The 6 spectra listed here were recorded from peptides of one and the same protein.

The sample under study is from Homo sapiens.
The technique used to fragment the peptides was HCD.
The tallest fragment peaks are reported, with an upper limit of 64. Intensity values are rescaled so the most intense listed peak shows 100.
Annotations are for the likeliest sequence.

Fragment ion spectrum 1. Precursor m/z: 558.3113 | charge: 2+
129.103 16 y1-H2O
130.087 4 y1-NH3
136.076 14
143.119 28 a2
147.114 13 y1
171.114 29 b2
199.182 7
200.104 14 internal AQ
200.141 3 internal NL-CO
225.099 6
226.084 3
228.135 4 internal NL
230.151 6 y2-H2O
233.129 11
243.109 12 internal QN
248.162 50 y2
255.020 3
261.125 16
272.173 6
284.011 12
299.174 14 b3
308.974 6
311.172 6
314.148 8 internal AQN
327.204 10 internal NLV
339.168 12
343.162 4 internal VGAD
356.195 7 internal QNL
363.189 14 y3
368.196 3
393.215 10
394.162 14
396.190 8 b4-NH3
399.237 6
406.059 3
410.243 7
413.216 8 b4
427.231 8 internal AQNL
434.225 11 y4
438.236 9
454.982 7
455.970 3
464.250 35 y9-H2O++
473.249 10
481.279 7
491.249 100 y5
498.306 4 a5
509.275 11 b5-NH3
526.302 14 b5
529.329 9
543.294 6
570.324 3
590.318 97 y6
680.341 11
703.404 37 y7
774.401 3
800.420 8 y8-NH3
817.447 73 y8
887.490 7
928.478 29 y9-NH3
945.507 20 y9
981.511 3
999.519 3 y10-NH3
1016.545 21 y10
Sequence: VAQNLVGADTK
How sure: high
Other possibilities: none close

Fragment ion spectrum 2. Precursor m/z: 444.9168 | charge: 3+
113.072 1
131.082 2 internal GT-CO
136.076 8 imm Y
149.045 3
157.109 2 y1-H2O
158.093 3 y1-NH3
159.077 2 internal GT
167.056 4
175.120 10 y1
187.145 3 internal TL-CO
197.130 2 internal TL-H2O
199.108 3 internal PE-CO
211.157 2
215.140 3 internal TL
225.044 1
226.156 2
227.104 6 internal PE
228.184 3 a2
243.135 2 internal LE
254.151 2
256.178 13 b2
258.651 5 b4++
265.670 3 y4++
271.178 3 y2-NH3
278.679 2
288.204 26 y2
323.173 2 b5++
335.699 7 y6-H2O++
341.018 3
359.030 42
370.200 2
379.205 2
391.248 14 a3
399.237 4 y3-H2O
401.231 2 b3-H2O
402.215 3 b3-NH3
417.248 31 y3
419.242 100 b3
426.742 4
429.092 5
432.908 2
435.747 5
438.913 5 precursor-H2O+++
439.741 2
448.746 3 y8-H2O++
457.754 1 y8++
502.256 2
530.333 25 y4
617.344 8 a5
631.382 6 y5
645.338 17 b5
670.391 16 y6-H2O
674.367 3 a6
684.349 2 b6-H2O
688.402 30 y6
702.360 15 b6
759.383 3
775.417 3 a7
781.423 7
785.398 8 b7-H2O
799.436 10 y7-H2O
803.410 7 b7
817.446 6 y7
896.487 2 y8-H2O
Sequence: RVYPEGTLELR
How sure: high
Other possibilities: none close

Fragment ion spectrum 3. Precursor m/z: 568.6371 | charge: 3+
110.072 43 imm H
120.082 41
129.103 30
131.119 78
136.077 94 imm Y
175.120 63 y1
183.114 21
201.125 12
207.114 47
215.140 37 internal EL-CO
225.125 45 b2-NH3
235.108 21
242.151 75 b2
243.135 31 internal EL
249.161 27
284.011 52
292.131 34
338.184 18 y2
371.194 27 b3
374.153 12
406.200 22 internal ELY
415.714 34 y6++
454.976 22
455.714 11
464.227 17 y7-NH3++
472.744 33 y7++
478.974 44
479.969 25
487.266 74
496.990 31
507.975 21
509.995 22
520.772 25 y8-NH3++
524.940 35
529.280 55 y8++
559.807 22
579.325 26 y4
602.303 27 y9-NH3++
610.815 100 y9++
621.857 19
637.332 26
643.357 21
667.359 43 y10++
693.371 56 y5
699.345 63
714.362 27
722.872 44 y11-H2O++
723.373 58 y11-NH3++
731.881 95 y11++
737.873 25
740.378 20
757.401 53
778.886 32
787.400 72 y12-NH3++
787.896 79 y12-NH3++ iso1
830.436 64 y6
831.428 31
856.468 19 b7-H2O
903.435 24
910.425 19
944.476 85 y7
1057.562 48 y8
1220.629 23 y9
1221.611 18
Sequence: LQELYLNHNQLYR
How sure: high
Other possibilities: none close

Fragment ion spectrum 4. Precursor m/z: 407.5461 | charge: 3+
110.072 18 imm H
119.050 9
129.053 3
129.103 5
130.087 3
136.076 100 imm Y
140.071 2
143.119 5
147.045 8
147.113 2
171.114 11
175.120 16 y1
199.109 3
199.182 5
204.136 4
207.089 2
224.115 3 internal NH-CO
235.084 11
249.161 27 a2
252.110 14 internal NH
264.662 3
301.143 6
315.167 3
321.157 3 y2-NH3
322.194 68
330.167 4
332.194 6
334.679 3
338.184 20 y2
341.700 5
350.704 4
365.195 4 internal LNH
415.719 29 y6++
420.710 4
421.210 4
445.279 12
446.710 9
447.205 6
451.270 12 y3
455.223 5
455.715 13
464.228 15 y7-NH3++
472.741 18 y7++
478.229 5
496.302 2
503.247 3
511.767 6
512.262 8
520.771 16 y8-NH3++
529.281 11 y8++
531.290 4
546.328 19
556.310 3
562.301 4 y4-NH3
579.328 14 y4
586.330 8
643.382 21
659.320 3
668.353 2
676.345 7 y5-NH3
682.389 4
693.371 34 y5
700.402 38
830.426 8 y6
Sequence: YLNHNQLYR
How sure: high
Other possibilities: none close

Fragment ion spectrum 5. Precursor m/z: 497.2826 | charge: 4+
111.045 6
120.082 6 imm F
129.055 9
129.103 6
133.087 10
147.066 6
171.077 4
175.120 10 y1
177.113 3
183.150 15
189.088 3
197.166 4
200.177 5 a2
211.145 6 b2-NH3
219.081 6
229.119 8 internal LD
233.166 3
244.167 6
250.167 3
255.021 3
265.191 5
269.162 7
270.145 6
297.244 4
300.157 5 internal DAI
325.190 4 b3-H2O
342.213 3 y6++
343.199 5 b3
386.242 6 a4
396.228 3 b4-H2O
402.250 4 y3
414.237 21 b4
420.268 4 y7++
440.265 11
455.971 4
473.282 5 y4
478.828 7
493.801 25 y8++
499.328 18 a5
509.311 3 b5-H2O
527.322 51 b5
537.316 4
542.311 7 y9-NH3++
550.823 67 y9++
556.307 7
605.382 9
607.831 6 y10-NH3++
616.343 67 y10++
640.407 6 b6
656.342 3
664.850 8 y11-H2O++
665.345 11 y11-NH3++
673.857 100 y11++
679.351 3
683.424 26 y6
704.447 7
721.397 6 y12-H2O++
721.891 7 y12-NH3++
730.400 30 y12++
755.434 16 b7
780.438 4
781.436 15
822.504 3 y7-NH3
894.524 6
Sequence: KVDAILDMNFRPLANLR
How sure: high
Other possibilities: none close

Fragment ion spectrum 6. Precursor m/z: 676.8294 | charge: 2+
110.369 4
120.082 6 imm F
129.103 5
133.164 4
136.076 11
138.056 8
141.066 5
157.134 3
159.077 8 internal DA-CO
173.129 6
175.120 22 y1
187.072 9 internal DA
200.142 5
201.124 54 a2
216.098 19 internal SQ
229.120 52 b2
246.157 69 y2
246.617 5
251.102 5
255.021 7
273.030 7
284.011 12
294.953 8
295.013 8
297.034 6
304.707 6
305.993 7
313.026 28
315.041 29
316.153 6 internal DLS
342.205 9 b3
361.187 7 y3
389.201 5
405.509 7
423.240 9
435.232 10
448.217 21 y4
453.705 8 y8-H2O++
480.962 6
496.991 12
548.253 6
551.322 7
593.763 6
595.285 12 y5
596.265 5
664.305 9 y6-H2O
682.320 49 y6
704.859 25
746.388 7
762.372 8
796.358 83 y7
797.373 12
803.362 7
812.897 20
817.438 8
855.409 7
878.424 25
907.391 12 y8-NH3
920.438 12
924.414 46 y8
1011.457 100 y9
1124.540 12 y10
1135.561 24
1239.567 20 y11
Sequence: LDLSQNSFSDAR
How sure: high
Other possibilities: none close

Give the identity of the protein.
Leucine-rich repeat neuronal protein 2 (LRRN2, O75325).

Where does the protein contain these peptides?
LDLSQNSFSDAR (98-109), LQELYLNHNQLYR (143-155), YLNHNQLYR (147-155), KVDAILDMNFRPLANLR (200-216), RVYPEGTLELR (475-485), VAQNLVGADTK (498-508).

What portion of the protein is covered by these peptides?
In residues: 64 of 713, or 9%.